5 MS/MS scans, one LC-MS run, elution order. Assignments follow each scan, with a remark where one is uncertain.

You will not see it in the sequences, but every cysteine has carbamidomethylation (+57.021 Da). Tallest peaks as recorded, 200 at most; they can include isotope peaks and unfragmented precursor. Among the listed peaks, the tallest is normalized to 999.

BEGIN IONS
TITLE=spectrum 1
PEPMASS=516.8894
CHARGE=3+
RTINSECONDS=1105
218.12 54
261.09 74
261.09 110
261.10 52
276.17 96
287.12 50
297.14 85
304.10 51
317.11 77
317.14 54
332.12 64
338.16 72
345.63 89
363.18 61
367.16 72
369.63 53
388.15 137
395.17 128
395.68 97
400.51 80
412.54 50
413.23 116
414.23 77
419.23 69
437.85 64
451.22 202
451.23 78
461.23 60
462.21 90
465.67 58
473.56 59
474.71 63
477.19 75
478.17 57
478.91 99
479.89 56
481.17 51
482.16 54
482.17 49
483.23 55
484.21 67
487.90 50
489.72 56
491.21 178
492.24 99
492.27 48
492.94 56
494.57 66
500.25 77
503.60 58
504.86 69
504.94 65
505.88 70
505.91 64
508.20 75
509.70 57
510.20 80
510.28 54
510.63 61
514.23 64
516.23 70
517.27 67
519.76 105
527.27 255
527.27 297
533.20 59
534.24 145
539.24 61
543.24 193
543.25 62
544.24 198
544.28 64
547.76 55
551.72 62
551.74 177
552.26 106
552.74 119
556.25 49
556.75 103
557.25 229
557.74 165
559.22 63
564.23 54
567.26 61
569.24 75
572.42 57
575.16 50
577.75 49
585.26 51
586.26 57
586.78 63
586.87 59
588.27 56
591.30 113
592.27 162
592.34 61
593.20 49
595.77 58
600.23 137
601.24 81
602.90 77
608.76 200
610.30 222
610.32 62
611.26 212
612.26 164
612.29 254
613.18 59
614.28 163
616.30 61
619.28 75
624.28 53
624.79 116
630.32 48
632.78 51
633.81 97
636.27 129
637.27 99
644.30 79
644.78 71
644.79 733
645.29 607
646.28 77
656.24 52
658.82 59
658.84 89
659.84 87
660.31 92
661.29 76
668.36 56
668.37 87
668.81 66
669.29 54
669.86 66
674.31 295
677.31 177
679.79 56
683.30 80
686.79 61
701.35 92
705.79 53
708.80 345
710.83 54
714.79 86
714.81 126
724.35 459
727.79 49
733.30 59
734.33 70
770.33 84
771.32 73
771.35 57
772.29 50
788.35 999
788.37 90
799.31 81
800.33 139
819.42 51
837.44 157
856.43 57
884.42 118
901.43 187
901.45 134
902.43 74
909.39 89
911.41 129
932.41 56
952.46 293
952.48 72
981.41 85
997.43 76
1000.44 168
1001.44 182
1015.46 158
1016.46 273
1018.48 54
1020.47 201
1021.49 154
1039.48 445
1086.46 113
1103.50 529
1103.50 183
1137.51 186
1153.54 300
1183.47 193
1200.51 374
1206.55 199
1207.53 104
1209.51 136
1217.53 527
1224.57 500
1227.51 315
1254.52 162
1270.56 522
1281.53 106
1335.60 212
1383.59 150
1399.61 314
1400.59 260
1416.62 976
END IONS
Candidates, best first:
  MEANSN(deam)LNM(ox)NHTR: confident, 98%
Modified residues: deamidation on N6 and oxidation on M9; Intensity explained: 34%; Order not shown by the fragments: M1-E2, T12-R13
Peak labels: b2 at 261.09, y2 at 276.17, b3 at 332.12, y3 at 413.23, y7^2 at 451.22, y4 at 527.27, b5 at 533.20, y9-18^2 at 543.24, y5-64 at 610.30, y11-17^2 at 636.27, y11^2 at 644.79, y11^2 13C at 645.29, y5 at 674.31, y6-64 at 724.35, y6-18 at 770.33, y6-17 at 771.32, y6 at 788.35, y7-64 at 837.44, y7-17 at 884.42, y7 at 901.43, y7 13C at 902.43, y8-64 at 952.46, y8 at 1016.46, y9-17 at 1086.46, y9 at 1103.50, y10-17 at 1200.51, y10 at 1217.53, y11-64 at 1224.57, y11-18 at 1270.56, y12-18 at 1399.61, y12-17 at 1400.59

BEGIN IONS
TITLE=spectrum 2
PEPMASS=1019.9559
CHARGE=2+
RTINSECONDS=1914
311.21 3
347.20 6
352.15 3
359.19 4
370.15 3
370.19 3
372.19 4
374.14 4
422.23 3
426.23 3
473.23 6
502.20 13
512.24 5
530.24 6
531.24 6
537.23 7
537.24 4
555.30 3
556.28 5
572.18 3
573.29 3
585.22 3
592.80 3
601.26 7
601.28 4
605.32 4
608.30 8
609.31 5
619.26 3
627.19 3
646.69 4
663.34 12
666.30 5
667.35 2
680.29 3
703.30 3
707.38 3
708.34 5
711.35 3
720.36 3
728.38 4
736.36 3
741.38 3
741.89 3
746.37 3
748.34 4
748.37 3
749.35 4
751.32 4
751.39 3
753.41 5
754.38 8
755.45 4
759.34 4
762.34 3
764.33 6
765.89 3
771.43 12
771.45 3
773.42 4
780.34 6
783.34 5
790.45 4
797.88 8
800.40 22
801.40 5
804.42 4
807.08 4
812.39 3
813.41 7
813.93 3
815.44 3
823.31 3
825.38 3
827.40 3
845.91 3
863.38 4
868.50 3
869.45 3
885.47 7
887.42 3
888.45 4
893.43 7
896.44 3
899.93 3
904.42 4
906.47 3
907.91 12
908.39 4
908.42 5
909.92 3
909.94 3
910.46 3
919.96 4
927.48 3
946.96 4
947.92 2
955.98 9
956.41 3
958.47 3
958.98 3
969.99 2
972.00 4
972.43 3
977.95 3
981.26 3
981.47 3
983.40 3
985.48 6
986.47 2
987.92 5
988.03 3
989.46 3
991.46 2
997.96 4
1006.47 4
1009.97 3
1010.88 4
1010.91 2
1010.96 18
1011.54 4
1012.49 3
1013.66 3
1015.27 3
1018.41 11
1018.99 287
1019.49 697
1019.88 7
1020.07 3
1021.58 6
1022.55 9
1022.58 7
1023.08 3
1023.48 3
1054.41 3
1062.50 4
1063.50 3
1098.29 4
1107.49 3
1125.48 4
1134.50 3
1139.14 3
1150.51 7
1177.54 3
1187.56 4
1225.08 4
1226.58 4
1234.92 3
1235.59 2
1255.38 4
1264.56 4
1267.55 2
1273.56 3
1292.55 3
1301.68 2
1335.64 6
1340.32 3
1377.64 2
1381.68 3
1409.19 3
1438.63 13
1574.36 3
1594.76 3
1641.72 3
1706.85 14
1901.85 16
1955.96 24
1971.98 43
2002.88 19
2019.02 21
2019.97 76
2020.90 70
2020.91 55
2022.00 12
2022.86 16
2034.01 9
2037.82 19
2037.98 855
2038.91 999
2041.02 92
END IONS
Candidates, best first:
  HSYNVFNDFN(deam)HTSQATR: possible, 45%
  HSYNVFN(deam)DFNHTSQATR: possible, 40%
  another sequence or form: unlikely, 15%
Organism: Chryseobacterium nematophagum
Peak labels (top candidate): y3 at 347.20, b3-18 at 370.15, b4 at 502.20, b5 at 601.28, y6 at 663.34, b11-17^2 at 680.29, b6 at 748.34, b6 13C at 749.35, y7 at 800.40, y15^2 at 907.91, y15^2 13C at 908.42, precursor-18^2 at 1010.96, y9 at 1062.50, y9 13C at 1063.50, y10 at 1177.54, y11-18 at 1273.56, y12 at 1438.63, y16 at 1901.85, precursor at 2038.91

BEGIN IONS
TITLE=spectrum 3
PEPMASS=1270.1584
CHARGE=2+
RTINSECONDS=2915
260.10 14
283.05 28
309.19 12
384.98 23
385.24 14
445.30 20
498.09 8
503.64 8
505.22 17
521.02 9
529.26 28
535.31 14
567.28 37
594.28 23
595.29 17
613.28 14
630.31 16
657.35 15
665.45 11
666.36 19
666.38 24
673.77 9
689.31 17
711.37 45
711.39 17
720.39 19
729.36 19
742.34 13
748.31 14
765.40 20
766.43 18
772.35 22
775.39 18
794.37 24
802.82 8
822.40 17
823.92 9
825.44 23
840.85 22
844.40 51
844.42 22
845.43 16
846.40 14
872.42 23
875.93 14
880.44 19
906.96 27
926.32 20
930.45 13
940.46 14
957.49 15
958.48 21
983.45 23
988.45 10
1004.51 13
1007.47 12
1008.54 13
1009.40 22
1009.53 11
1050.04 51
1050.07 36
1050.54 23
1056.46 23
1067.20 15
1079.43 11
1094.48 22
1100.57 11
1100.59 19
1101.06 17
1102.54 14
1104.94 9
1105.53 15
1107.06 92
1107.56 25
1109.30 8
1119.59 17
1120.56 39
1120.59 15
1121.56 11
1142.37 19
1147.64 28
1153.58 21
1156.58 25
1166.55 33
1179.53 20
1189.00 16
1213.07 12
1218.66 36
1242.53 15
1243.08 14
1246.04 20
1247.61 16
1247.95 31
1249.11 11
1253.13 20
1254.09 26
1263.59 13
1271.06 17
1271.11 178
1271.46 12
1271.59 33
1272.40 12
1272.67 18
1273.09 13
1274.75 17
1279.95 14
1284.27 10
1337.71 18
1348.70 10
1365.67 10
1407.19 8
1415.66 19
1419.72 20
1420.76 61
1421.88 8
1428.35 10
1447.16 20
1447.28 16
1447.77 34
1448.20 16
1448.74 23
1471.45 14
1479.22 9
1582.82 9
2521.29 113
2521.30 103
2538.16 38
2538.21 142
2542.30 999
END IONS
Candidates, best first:
  NIVN(deam)STVDIYPSQVKDVMTISSK: likely, 80%
  another sequence or form: unlikely, 20%
Peak labels: b3-18 at 309.19, b5 at 529.26, y5 at 535.31, b6-17 at 613.28, b6 at 630.31, y6 at 666.36, b7-18 at 711.37, y7 at 765.40, b8 at 844.40, y8 at 880.44, b9-17 at 940.46, b9 at 957.49, y9 at 1008.54, b20-18^2 at 1101.06, b10-18 at 1102.54, y20^2 at 1107.06, y20^2 13C at 1107.56, b10 at 1120.56, b10 13C at 1121.56, b21^2 at 1153.58, y21^2 at 1156.58, y11-17 at 1218.66, b13-17 at 1415.66, y13 at 1419.72, y14 at 1582.82

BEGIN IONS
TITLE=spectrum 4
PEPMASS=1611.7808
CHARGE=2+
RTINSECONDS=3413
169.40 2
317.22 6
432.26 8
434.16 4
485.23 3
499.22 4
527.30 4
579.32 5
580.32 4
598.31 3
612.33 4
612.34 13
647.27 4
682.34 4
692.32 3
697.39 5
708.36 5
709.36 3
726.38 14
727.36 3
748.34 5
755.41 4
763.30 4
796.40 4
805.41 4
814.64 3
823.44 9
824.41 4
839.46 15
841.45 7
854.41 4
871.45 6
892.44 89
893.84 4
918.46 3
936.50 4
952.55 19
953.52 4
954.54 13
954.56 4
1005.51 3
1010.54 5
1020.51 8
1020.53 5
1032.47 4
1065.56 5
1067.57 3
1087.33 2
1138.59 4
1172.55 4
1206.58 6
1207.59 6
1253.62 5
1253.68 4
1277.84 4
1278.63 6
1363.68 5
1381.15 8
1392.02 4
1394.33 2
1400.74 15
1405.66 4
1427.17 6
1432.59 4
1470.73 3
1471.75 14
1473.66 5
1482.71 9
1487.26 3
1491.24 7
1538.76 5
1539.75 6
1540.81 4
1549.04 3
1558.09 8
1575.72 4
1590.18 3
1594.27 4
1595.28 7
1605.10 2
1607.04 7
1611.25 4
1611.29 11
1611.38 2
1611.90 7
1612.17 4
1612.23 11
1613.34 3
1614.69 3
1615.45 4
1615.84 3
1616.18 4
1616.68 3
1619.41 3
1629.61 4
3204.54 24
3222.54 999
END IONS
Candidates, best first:
  IEQQINILN(deam)ADFAGTNSDASNIPSEFDAVK: possible, 45%
  another sequence or form: possible, 55%
Peak labels: y3 at 317.22, y5 at 579.32, y5 13C at 580.32, b5 at 612.34, y6 at 708.36, y6 13C at 709.36, b6 at 726.38, b7 at 839.46, y8 at 892.44, b8 at 952.55, y9 at 1005.51, b9 at 1067.57, b11 at 1253.62, b13 at 1471.75, y15-18 at 1575.72, precursor at 3222.54

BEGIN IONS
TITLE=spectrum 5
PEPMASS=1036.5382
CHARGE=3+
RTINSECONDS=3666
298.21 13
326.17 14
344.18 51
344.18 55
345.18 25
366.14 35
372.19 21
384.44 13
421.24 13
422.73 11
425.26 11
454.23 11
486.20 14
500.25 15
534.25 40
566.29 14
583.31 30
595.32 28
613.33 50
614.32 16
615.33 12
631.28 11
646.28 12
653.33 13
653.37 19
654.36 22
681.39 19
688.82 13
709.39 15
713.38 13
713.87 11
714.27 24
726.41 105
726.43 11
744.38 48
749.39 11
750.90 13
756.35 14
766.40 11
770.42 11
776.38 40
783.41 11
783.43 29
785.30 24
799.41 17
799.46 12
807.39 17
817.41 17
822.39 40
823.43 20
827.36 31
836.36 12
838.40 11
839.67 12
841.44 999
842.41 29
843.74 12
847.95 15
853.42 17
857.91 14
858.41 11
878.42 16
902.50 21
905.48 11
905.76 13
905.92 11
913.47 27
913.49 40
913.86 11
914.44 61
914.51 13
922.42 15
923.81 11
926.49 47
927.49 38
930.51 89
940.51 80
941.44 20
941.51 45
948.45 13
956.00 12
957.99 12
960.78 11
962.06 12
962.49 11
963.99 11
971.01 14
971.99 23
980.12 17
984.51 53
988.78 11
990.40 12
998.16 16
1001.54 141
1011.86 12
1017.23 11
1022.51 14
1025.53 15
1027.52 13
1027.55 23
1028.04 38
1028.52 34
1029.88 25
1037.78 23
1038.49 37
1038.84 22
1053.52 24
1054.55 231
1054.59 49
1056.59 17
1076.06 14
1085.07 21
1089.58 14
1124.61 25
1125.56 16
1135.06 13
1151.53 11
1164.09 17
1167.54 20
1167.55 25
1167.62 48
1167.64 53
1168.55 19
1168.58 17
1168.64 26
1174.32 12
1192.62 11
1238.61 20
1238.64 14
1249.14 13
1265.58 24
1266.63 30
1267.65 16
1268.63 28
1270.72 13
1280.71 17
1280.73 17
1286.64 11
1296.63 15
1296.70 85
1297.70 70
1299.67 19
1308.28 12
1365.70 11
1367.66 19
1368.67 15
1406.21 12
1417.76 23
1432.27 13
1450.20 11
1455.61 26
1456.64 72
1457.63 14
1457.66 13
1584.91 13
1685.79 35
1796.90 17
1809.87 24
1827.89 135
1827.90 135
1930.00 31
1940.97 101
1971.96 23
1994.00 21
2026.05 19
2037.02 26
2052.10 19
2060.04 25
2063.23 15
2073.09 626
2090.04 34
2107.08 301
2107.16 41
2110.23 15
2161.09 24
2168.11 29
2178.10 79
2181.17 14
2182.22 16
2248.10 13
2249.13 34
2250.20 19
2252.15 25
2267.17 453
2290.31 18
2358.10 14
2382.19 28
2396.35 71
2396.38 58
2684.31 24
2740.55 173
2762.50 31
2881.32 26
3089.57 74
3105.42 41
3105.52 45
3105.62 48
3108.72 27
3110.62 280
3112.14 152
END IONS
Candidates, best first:
  AIINSNLGFAPSNN(deam)GENIILNVPPLTEER: likely, 75%
  AIINSNLGFAPSNNGEN(deam)IILNVPPLTEER: unlikely, 15%
  another sequence or form: unlikely, 10%
Organism: Chryseobacterium nematophagum
Peak labels (top candidate): b3 at 298.21, LTE internal at 344.18, SNLG internal at 372.19, y4 at 534.25, b6-18 at 595.32, b6 at 613.33, b7-17 at 709.39, b7 at 726.41, y6 at 744.38, b8-17 at 766.40, b8 at 783.43, y7-18 at 823.43, y7 at 841.44, b9-17 at 913.47, b9 at 930.51, y8 at 940.51, y8 13C at 941.51, b10-17 at 984.51, b10 at 1001.54, y9 at 1054.55, b12-18 at 1167.62, y10 at 1167.64, y10 13C at 1168.64, y11 at 1280.73, y24-17^2 at 1296.63, b13 at 1299.67, b18-18 at 1809.87, b18 at 1827.89, b19 at 1940.97, b20-17 at 2037.02, y19-17 at 2090.04, y19 at 2107.08, y20-17 at 2161.09, b21 at 2168.11, y20 at 2178.10, b22-18 at 2249.13, b22 at 2267.17, y22 at 2382.19

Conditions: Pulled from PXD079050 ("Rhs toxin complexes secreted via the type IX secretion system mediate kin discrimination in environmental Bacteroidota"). Sample source (organism): Chryseobacterium nematophagum. Sample details: material: culture supernatant (secreted proteins); genotype: wild type; time: overnight culture; extract: TCA precipitation. Digest: trypsin. Measurements were performed with timsTOF HT as the instrument.